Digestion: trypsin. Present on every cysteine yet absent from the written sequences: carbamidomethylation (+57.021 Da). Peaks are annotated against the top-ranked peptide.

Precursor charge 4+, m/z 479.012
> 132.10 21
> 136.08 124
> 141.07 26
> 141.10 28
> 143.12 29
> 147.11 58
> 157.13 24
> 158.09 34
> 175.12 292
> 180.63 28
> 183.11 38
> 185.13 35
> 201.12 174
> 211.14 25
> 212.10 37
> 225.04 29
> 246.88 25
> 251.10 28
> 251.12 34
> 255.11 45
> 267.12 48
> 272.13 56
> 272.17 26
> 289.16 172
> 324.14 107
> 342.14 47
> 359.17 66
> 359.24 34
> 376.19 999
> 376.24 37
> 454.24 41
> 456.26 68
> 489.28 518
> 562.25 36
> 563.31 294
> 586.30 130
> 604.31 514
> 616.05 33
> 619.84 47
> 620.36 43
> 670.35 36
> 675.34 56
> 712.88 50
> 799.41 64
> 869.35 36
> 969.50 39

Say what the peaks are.
376.19 → y3
489.28 → y4
604.31 → y5
563.31 → b10++
175.12 → y1
201.12 → internal LS
289.16 → y2
586.30 → y5-H2O
456.26 → b4
359.17 → y3-NH3
675.34 → y6
272.13 → y2-NH3
712.88 → b13++
619.84 → b11++
183.11 → internal LS-H2O
185.13 → b2
158.09 → y1-NH3
157.13 → a2

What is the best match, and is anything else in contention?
{"LARDEGLRVDIADLSNR": "99%"}

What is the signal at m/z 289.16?
The m/z 289.16 peak is y2, meaning the last 2 residues (NR), charge 1+.

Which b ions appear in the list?
b2, b4, b10, b11 and b13.

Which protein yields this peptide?
NYN domain-containing protein (BB406_01650, A0A0B2ENM6, Helicobacter pylori), residues 185 to 201 (other genes whose proteins hold it: 15).

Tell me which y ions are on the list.
y1, y2, y3, y4, y5 and y6.